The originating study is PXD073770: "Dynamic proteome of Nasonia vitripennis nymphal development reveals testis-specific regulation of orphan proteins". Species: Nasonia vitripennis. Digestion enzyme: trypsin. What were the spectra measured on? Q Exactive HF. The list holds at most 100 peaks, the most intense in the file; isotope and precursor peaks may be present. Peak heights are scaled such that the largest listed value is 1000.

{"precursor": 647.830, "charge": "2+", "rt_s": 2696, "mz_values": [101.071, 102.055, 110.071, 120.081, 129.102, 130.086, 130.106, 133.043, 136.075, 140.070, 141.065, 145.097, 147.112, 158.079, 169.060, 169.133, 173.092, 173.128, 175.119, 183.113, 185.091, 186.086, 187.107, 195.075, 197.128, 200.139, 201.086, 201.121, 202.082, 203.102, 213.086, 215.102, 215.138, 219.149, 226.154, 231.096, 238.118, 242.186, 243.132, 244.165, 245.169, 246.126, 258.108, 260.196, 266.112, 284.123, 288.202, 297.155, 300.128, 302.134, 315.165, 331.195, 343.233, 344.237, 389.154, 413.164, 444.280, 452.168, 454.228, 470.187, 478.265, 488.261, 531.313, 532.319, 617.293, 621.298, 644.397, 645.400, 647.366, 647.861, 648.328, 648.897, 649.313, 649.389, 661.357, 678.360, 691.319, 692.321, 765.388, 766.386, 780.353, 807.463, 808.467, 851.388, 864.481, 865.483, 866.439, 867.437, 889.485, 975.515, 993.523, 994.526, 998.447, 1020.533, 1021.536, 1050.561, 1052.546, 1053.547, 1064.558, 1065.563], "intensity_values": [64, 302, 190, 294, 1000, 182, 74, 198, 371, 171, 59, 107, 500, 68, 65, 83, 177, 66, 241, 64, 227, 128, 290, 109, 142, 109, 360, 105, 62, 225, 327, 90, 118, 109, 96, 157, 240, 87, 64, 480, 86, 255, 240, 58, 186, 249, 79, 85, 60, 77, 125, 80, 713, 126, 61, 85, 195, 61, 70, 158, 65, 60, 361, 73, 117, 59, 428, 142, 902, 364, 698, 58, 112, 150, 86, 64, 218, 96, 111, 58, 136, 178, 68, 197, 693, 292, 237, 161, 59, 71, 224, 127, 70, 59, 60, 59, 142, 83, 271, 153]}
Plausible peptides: {"ETAEGYLSTPVK": "99%"}
PTMs: none
Formula: C57H91N13O21
Monoisotopic mass: 1293.6452 Da
Backbone bonds with an ion: 9 of 11
Species: Nasonia vitripennis
Observed mass: 1293.645 Da
Stretches of unproven order: E1-T2, P10-V11
Fragment ions:
| m/z | ion |
|---|---|
| 147.112 | y1 |
| 343.233 | y3 |
| 444.280 | y4 |
| 531.313 | y5 |
| 644.397 | y6 |
| 807.463 | y7 |
| 864.481 | y8 |
| 993.523 | y9 |
| 1064.558 | y10 |
| 231.096 | b2 |
| 302.134 | b3 |
| 129.102 | y1-H2O |
| 130.086 | y1-NH3 |
| 975.515 | y9-H2O |
| 488.261 | y9-H2O++ |
| 213.086 | b2-H2O |
| 284.123 | b3-H2O |
| 413.164 | b4-H2O |
| 470.187 | b5-H2O |
| 102.055 | a1 |
| 203.102 | a2 |
| 258.108 | AEG internal |
| 136.075 | imm Y |
| 130.106 | y1-H2O isotope |
| 344.237 | y3 isotope |
| 532.319 | y5 isotope |
| 645.400 | y6 isotope |
| 808.467 | y7 isotope |
| 865.483 | y8 isotope |
| 994.526 | y9 isotope |
| 1065.563 | y10 isotope |